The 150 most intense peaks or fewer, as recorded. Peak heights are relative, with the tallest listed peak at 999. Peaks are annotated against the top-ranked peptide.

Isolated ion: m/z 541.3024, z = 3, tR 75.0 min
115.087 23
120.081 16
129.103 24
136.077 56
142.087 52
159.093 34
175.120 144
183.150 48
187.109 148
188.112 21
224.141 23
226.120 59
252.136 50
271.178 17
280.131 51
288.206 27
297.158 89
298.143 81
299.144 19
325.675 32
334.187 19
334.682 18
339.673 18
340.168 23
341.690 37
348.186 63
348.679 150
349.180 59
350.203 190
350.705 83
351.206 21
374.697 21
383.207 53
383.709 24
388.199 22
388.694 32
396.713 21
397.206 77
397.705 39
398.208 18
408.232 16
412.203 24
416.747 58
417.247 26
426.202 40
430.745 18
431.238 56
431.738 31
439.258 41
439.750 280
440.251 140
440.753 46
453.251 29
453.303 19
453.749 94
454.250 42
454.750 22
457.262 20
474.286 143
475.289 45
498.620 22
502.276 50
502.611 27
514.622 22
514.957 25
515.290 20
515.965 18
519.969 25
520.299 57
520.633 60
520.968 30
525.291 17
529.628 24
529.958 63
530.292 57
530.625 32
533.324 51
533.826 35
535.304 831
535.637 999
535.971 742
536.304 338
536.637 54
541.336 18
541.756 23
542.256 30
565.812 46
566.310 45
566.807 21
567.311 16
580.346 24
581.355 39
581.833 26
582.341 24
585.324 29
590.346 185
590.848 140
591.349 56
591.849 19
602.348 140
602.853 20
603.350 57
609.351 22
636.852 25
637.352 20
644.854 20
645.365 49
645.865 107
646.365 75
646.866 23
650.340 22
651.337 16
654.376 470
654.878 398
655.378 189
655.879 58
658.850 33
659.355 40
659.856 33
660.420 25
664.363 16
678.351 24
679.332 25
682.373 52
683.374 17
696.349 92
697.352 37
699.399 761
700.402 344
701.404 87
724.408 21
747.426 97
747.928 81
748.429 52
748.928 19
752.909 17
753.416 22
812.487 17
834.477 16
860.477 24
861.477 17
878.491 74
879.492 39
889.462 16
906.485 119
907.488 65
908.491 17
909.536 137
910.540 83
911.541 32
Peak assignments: y1 = 175.120 | y2 = 288.206 | y3 = 474.286 | y4 = 602.348 | y5 = 699.399 | y5^2 = 350.203 | y6 = 812.487 | y7 = 909.536 | y8^2 = 533.324 | y9^2 = 590.346 | y10^2 = 654.376 | y11^2 = 747.426 | y11^3 = 498.620 | y2-NH3 = 271.178 | y3-NH3 = 457.262 | y4-NH3 = 585.324 | y5-NH3 = 682.373 | y5-NH3^2 = 341.690 | y9-NH3^2 = 581.833 | y10-NH3^2 = 645.865 | b2-H2O = 297.158 | b2-NH3 = 298.143 | b3-NH3 = 426.202 | b5-NH3 = 696.349 | b5-H2O^2 = 348.186 | b5-NH3^2 = 348.679 | b6-H2O^2 = 396.713 | b6-NH3^2 = 397.206 | b7-NH3 = 906.485 | b7-H2O^2 = 453.251 | b7-NH3^2 = 453.749 | b8-NH3^2 = 502.276 | b9-H2O^2 = 565.812 | b10-H2O^2 = 658.850 | precursor-H2O^3 = 535.304 | int PQ = 226.120 | int PQW = 412.203 | W immonium = 159.093 | b2-NH3 iso1 = 299.144 | b5-NH3^2 iso1 = 349.180 | y5^2 iso1 = 350.705 | y5^2 iso2 = 351.206 | b6-NH3^2 iso1 = 397.705 | b6-NH3^2 iso2 = 398.208 | b7-NH3^2 iso1 = 454.250 | b7-NH3^2 iso2 = 454.750 | y3 iso1 = 475.289 | y8^2 iso1 = 533.826 | precursor-H2O^3 iso1 = 535.637 | precursor-H2O^3 iso2 = 535.971 | precursor-H2O^3 iso3 = 536.304 | b9-H2O^2 iso1 = 566.310 | b9-H2O^2 iso2 = 566.807 | b9-H2O^2 iso3 = 567.311 | y9^2 iso1 = 590.848 | y9^2 iso2 = 591.349 | y9^2 iso3 = 591.849 | y4 iso1 = 603.350 | y10-NH3^2 iso1 = 646.365 | y10-NH3^2 iso2 = 646.866 | y10^2 iso1 = 654.878 | y10^2 iso2 = 655.378 | y10^2 iso3 = 655.879 | b10-H2O^2 iso1 = 659.355 | b10-H2O^2 iso2 = 659.856 | y5-NH3 iso1 = 683.374 | b5-NH3 iso1 = 697.352 | y5 iso1 = 700.402 | y5 iso2 = 701.404 | y11^2 iso1 = 747.928 | y11^2 iso2 = 748.429 | y11^2 iso3 = 748.928 | b7-NH3 iso1 = 907.488 | b7-NH3 iso2 = 908.491 | y7 iso1 = 910.540 | y7 iso2 = 911.541
Candidate: QK[Carboxymethyl]QNRPIPQWIR (75%)
Neutral mass: 1620.885 Da

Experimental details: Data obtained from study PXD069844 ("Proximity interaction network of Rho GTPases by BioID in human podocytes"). Sample organism: Homo sapiens. Experimental condition: material: immortalized podocytes, streptavidin pulldown; treatment: BioID bait Rac1; genotype: wild type. The digestion used trypsin. Note that the instrument was Orbitrap Fusion.